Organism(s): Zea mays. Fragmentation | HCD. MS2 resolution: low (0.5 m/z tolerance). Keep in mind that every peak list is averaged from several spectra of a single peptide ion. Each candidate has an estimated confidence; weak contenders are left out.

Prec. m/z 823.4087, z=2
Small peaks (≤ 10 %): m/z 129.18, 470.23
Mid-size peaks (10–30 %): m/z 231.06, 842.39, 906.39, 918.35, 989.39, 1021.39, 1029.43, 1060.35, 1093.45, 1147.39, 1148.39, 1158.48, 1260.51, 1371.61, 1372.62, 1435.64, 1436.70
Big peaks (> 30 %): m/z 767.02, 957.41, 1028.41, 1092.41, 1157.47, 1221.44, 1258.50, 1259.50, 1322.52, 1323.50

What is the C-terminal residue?
Arginine (R).

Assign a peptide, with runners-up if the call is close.
IPLTEADM[Oxidation]QVELDR (very strong, 99%)

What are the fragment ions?
906.39	y7
1021.39	y8
1092.41	y9
1221.44	y10
1322.52	y11
1435.64	y12
767.02	y13^2
1093.45	y9 isotope
1323.50	y11 isotope
1436.70	y12 isotope

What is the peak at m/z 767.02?
m/z 767.02 represents y13^2, namely the last 13 residues (PLTEADMQVELDR), charge 2+.

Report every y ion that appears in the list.
y7, y8, y9, y10, y11, y12 and y13.